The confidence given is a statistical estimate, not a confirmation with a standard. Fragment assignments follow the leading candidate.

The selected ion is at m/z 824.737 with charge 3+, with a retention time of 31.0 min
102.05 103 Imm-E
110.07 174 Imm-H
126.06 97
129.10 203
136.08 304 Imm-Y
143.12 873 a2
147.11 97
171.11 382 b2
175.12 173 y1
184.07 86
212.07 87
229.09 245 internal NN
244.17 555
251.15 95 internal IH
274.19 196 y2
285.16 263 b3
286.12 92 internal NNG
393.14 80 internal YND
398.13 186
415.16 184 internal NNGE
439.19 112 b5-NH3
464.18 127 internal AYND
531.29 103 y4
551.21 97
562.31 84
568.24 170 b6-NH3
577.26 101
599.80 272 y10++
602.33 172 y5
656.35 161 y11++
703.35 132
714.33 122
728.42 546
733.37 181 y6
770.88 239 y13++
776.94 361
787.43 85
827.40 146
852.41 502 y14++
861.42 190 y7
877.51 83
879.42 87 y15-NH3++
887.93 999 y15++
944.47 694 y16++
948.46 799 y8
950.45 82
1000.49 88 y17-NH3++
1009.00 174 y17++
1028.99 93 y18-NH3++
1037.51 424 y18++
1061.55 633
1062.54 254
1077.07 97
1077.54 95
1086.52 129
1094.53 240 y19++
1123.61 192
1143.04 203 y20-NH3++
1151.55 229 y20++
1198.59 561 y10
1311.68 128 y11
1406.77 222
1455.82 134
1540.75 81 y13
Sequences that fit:
* AVNNGEIAYNDIHLSQMAQEVR (99%)
Molecular formula: C104H166N32O36S | Calculated mass: 2471.1863 Da | Bonds covered: 17 of 21 | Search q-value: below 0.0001 | Neutral mass: 2471.189 Da

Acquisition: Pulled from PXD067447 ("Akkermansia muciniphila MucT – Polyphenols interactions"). The sample material stems from Akkermansia muciniphila ATCC BAA-835. Sample conditions: strain: MucT (ATCC BAA-835); material: cells; medium: basal medium; treatment: vehicle control; time: 12 h. The proteins were cleaved with trypsin. Instrument: Orbitrap Exploris 480; fragmentation: HCD.